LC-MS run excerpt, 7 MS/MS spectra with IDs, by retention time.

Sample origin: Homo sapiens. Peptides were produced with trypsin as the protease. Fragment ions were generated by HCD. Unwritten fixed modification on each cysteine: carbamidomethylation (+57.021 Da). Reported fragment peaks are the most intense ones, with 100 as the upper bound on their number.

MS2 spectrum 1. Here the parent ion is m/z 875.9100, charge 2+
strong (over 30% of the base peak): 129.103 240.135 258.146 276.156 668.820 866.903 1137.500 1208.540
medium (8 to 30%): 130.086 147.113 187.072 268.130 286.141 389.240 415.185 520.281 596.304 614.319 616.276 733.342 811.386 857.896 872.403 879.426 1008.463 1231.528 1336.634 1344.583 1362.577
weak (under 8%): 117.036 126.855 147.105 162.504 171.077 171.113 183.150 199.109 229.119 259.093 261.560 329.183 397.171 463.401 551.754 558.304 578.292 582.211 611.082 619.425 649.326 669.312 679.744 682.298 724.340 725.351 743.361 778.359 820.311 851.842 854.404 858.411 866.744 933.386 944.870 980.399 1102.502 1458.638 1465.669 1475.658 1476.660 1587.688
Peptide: EGVEKAEETEQ[Deamidated]MIEK
Chance of being right: 99%
PTMs: deamidation on Q11 | Molecular formula: C72H119N17O31S | Cleavages seen: 14 of 14 | Protein: Synaptic vesicle membrane protein VAT-1 homolog-like (VAT1L, Q9HCJ6) | Taxon: Homo sapiens
Peak identities: 129.103 -> y1-18, 130.086 -> y1-17, 147.113 -> y1, 187.072 -> b2, 229.119 -> int(VE), 258.146 -> a3, 259.093 -> int(EE), 268.130 -> b3-18, 276.156 -> y2, 286.141 -> b3, 329.183 -> int(EKA), 389.240 -> y3, 397.171 -> b4-18, 415.185 -> b4, 520.281 -> y4, 551.754 -> b10^2, 596.304 -> b6-18, 614.319 -> b6, 616.276 -> b11^2, 649.326 -> y5, 668.820 -> y11^2, 724.340 -> y12-18^2, 725.351 -> b7-18, 733.342 -> y12^2, 743.361 -> b7, 778.359 -> y6, 811.386 -> y14^2, 866.903 -> precursor-18^2, 872.403 -> b8, 879.426 -> y7, 1008.463 -> y8, 1102.502 -> b10, 1137.500 -> y9, 1208.540 -> y10, 1231.528 -> b11, 1336.634 -> y11, 1362.577 -> b12, 1458.638 -> b13-17, 1465.669 -> y12, 1475.658 -> b13, 1476.660 -> b13 13C, 1587.688 -> b14-17

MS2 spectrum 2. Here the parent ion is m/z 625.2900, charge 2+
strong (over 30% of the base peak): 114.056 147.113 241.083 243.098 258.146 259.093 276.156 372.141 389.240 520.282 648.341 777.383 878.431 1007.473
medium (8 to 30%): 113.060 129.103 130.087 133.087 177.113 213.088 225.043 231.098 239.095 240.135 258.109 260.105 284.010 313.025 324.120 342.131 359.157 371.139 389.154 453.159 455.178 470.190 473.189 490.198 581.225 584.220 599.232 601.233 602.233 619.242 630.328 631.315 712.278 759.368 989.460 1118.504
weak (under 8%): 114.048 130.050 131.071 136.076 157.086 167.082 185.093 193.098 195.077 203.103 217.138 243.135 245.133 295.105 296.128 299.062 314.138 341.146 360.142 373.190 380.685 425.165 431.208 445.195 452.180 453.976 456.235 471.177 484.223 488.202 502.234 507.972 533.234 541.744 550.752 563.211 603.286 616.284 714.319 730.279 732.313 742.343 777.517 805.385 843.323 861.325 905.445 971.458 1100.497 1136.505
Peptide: [Acetyl]-AEETEQMIEK
Chance of being right: 99%
PTMs: acetylation on the N-terminus | Molecular formula: C51H84N12O22S | Cleavages seen: 9 of 9 | Protein: Synaptic vesicle membrane protein VAT-1 homolog-like (VAT1L, Q9HCJ6) | Taxon: Homo sapiens
Peak identities: 114.056 -> b1, 129.103 -> y1-18, 130.087 -> y1-17, 147.113 -> y1, 203.103 -> int(ET-28), 213.088 -> int(ET-18), 217.138 -> int(MI-28), 231.098 -> int(ET), 241.083 -> int(EE-18), 243.098 -> b2, 243.135 -> int(IE), 245.133 -> int(MI), 258.109 -> int(EQ), 258.146 -> y2-18, 259.093 -> int(EE), 260.105 -> int(QM), 276.156 -> y2, 341.146 -> int(TEQ-18), 342.131 -> int(EET-18), 359.157 -> int(TEQ), 360.142 -> int(EET), 372.141 -> b3, 373.190 -> int(QMI), 380.685 -> y6-17^2, 389.240 -> y3, 431.208 -> y7-17^2, 445.195 -> a4, 455.178 -> b4-18, 473.189 -> b4, 488.202 -> int(ETEQ), 490.198 -> int(TEQM), 502.234 -> int(EQMI), 520.282 -> y4, 584.220 -> b5-18, 602.233 -> b5, 616.284 -> precursor-18^2, 630.328 -> y5-18, 631.315 -> y5-17, 648.341 -> y5, 712.278 -> b6-18, 759.368 -> y6-18, 777.383 -> y6, 843.323 -> b7-18, 861.325 -> b7, 878.431 -> y7, 989.460 -> y8-18, 1007.473 -> y8, 1118.504 -> y9-18

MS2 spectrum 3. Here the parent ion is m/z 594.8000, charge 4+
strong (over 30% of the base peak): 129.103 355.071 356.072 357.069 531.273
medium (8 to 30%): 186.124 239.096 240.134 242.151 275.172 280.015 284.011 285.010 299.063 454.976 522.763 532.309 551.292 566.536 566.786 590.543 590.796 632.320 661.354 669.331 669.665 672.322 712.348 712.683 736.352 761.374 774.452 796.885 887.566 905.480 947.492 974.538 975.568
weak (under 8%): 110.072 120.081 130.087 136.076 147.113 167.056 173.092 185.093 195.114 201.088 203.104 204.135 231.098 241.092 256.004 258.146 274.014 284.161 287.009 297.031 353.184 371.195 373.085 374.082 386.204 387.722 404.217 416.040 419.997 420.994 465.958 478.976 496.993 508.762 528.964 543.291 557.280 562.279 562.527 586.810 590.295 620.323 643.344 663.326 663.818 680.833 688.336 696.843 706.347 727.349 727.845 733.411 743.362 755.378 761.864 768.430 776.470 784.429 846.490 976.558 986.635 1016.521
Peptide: [Acetyl]-AKEGVEKAEETEQMIEKEAGK
Chance of being right: 99%
PTMs: acetylation on the N-terminus | Molecular formula: C99H166N26O39S | Cleavages seen: 16 of 20 | Protein: Synaptic vesicle membrane protein VAT-1 homolog-like (VAT1L, Q9HCJ6) | Taxon: Homo sapiens
Peak identities: 129.103 -> y1-18, 130.087 -> y1-17, 147.113 -> y1, 186.124 -> y2-18, 204.135 -> y2, 242.151 -> b2, 258.146 -> y3-17, 275.172 -> y3, 353.184 -> b3-18, 371.195 -> b3, 386.204 -> y4-18, 387.722 -> y7^2, 404.217 -> y4, 508.762 -> y9-17^2, 532.309 -> y5, 557.280 -> b10^2, 566.536 -> y20^4, 566.786 -> y20^4 13C, 590.295 -> precursor-18^4, 590.543 -> precursor-17^4, 590.796 -> precursor-17^4 13C, 632.320 -> y11^2, 643.344 -> y6-18, 661.354 -> y6, 663.326 -> b12-18^2, 663.818 -> b12-17^2, 669.331 -> y18^3, 669.665 -> y18^3 13C, 672.322 -> b12^2, 688.336 -> y12-17^2, 696.843 -> y12^2, 712.348 -> y19^3, 712.683 -> y19^3 13C, 727.349 -> b13-18^2, 727.845 -> b13-17^2, 736.352 -> b13^2, 761.374 -> y13^2, 774.452 -> y7, 784.429 -> b7, 796.885 -> y14^2, 905.480 -> y8, 1016.521 -> y9-17

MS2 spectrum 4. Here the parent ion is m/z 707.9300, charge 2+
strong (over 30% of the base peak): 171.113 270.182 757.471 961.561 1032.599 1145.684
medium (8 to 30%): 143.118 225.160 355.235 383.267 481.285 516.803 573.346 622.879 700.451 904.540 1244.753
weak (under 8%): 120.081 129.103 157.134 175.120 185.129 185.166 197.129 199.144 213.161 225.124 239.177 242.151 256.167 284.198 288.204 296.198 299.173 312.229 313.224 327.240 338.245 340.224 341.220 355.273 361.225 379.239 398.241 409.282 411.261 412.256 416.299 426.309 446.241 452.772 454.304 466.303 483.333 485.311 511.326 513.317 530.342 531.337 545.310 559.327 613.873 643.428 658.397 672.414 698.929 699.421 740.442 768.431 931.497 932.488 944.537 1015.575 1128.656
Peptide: AVVLAGFGGLNKLR
Chance of being right: 99%
PTMs: none | Molecular formula: C65H111N19O16 | Cleavages seen: 13 of 13 | Protein: Synaptic vesicle membrane protein VAT-1 homolog-like (VAT1L, Q9HCJ6) | Taxon: Homo sapiens
Peak identities: 120.081 -> imm F, 143.118 -> a2, 157.134 -> int(LA-28), 171.113 -> b2, 175.120 -> y1, 185.129 -> int(LA), 185.166 -> int(VL-28), 199.144 -> int(VV), 213.161 -> int(VL), 242.151 -> int(LAG), 270.182 -> b3, 284.198 -> int(VLA), 288.204 -> y2, 312.229 -> int(VVL), 341.220 -> int(VLAG), 355.273 -> a4, 379.239 -> y7^2, 383.267 -> b4, 416.299 -> y3, 426.309 -> a5, 452.772 -> y8^2, 454.304 -> b5, 481.285 -> y9^2, 483.333 -> a6, 511.326 -> b6, 513.317 -> y4-17, 516.803 -> y10^2, 530.342 -> y4, 573.346 -> y11^2, 622.879 -> y12^2, 643.428 -> y5, 658.397 -> b7, 672.414 -> y13^2, 698.929 -> precursor-18^2, 699.421 -> precursor-17^2, 700.451 -> y6, 740.442 -> y7-17, 757.471 -> y7, 904.540 -> y8, 944.537 -> y9-17, 961.561 -> y9, 1015.575 -> y10-17, 1032.599 -> y10, 1128.656 -> y11-17, 1145.684 -> y11, 1244.753 -> y12

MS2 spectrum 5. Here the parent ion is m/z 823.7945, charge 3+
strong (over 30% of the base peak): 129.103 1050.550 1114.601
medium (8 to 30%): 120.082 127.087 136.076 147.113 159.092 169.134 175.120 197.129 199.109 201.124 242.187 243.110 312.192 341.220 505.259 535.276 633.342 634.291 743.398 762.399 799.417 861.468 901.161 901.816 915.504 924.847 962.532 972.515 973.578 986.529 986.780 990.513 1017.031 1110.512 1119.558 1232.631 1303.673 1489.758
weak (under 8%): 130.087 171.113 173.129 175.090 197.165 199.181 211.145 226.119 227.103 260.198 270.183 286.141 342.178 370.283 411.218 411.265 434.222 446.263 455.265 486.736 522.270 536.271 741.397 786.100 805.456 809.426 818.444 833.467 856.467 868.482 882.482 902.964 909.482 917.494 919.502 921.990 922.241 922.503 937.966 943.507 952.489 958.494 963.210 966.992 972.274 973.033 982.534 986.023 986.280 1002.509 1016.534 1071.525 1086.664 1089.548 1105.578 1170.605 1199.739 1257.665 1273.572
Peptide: KIKPVVDSLWALEEVKEAMQR
Chance of being right: 99%
PTMs: none | Molecular formula: C111H185N29O32S | Cleavages seen: 14 of 20 | Protein: Synaptic vesicle membrane protein VAT-1 homolog-like (VAT1L, Q9HCJ6) | Taxon: Homo sapiens
Peak identities: 159.092 -> imm W, 175.120 -> y1, 242.187 -> b2, 370.283 -> b3, 434.222 -> y3, 505.259 -> y4, 743.398 -> y19^3, 762.399 -> y6, 861.468 -> y7, 902.964 -> y15^2, 952.489 -> y16^2, 990.513 -> y8, 1050.550 -> y18^2, 1114.601 -> y19^2, 1119.558 -> y9, 1232.631 -> y10, 1303.673 -> y11, 1489.758 -> y12
Apparently also in the isolation window: SLLKPLGTYILYGSSNMVTGETK (3+, m/z 824.78): 147.113 -> y1, 201.124 -> b2, 535.276 -> y5, 973.578 -> b9, 1086.664 -> b10, 1110.512 -> y11

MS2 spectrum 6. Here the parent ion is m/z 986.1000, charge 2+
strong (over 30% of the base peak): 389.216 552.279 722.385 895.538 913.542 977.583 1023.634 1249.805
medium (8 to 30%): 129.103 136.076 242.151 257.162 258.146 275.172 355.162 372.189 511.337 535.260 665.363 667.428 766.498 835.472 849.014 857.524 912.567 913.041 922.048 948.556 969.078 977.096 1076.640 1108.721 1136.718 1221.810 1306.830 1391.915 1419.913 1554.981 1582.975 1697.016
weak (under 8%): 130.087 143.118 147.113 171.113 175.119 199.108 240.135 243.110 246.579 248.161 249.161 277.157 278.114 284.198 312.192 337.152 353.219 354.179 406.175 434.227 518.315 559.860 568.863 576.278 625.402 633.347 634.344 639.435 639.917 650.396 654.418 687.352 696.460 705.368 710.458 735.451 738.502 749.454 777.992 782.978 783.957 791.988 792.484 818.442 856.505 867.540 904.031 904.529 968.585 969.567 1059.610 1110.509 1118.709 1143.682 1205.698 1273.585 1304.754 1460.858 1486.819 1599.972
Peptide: AGLIRGVVEKLIGLYNQK
Chance of being right: 99%
PTMs: none | Molecular formula: C90H155N25O24 | Cleavages seen: 13 of 17 | Protein: Synaptic vesicle membrane protein VAT-1 homolog-like (VAT1L, Q9HCJ6) | Taxon: Homo sapiens
Peak identities: 129.103 -> y1-18, 130.087 -> y1-17, 136.076 -> imm Y, 143.118 -> int(GL-28), 147.113 -> y1, 171.113 -> int(GL), 242.151 -> b3, 243.110 -> int(NQ), 249.161 -> int(LY-28), 257.162 -> y2-18, 258.146 -> y2-17, 275.172 -> y2, 277.157 -> int(LY), 278.114 -> int(YN), 284.198 -> int(GLI), 372.189 -> y3-17, 389.216 -> y3, 406.175 -> int(YNQ), 511.337 -> b5, 552.279 -> y4, 559.860 -> b11-18^2, 568.863 -> b11^2, 625.402 -> b12^2, 639.435 -> a7, 650.396 -> b7-17, 665.363 -> y5, 667.428 -> b7, 710.458 -> b14^2, 722.385 -> y6, 738.502 -> a8, 766.498 -> b8, 782.978 -> b15-18^2, 791.988 -> b15^2, 792.484 -> b15^2 13C, 818.442 -> y7-17, 835.472 -> y7, 849.014 -> b16^2, 867.540 -> a9, 895.538 -> b9, 904.031 -> b17-18^2, 904.529 -> b17-17^2, 913.041 -> b17^2, 913.542 -> b17^2 13C, 948.556 -> y8, 977.096 -> precursor-18^2, 977.583 -> precursor-17^2, 1023.634 -> b10, 1076.640 -> y9, 1108.721 -> a11, 1118.709 -> b11-18, 1136.718 -> b11, 1205.698 -> y10, 1221.810 -> a12, 1249.805 -> b12, 1304.754 -> y11, 1306.830 -> b13, 1391.915 -> a14, 1419.913 -> b14, 1460.858 -> y13, 1554.981 -> a15, 1582.975 -> b15, 1697.016 -> b16

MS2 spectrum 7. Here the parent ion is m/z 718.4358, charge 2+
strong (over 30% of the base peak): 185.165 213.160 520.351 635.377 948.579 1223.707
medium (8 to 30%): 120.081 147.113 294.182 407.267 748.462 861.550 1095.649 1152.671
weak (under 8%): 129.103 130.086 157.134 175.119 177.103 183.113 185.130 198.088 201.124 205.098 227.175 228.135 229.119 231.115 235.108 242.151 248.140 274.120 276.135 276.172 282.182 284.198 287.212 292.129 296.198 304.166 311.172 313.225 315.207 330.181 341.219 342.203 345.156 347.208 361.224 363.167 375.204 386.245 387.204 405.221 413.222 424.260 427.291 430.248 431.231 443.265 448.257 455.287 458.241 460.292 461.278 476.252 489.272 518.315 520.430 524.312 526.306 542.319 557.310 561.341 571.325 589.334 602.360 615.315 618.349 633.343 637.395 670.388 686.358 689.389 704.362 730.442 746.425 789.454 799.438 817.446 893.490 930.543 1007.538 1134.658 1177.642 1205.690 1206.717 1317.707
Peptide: VIAGFSLLN[Deamidated]LLFK
Chance of being right: 99%
PTMs: deamidation on N9 | Molecular formula: C71H114N14O17 | Cleavages seen: 11 of 12 | Protein: Synaptic vesicle membrane protein VAT-1 homolog-like (VAT1L, Q9HCJ6) | Taxon: Homo sapiens
Peak identities: 120.081 -> imm F, 129.103 -> y1-18, 130.086 -> y1-17, 147.113 -> y1, 157.134 -> int(IA-28), 177.103 -> int(GF-28), 183.113 -> int(SL-18), 185.130 -> int(IA), 185.165 -> a2, 201.124 -> int(SL), 205.098 -> int(GF), 213.160 -> b2, 227.175 -> int(LL), 229.119 -> int(LN[Deamidated]), 235.108 -> int(FS), 242.151 -> int(IAG), 274.120 -> int(GFS-18), 276.135 -> int(AGF), 276.172 -> y2-18, 284.198 -> b3, 292.129 -> int(GFS), 294.182 -> y2, 313.225 -> a4, 341.219 -> b4, 342.203 -> int(LLN[Deamidated]), 363.167 -> int(AGFS), 407.267 -> y3, 455.287 -> int(LLN[Deamidated]L), 461.278 -> int(FSLL), 489.272 -> int(N[Deamidated]LLF), 520.351 -> y4, 557.310 -> b6-18, 618.349 -> y5-17, 635.377 -> y5, 670.388 -> b7-18, 748.462 -> y6, 861.550 -> y7, 948.579 -> y8, 1095.649 -> y9, 1134.658 -> y10-18, 1152.671 -> y10, 1205.690 -> y11-18, 1223.707 -> y11